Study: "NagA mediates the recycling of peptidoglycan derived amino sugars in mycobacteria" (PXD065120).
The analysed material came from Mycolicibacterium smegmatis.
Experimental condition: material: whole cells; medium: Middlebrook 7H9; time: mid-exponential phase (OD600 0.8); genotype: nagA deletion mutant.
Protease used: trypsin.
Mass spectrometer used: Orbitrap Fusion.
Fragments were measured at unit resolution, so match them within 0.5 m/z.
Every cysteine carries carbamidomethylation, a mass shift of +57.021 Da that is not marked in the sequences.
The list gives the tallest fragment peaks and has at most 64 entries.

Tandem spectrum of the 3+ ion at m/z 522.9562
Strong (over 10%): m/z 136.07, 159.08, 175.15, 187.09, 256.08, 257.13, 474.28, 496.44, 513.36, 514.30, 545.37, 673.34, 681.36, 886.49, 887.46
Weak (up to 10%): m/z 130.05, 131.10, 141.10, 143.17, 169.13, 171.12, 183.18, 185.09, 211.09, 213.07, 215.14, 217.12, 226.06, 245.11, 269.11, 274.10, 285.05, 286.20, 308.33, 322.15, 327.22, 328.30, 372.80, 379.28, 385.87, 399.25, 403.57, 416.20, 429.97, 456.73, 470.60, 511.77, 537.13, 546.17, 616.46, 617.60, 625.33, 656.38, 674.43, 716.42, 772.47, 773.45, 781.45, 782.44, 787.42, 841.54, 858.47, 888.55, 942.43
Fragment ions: 175.15 y1+ +R, 416.20 y3+ +LQ, 513.36 y4+ +P, 681.36 y6+ +PA, 545.37 y9++ +FFN, 171.12 b2+ +VA, 625.33 b6+, 772.47 b7+ +F, 886.49 b8+ +N, 286.20 y2-NH3+, 399.25 y3-NH3+, 143.17 a2+, 514.30 y4+ isotope, 773.45 b7+ isotope
Proposed peptides: {"VAGLHFFNPAPLQR": 0.99}
Formula: C74H111N21O17; Theoretical neutral mass: 1565.8467 Da; Matched intensity: 41%; Cleavages seen: 8 of 13; Observed mass: 1565.847 Da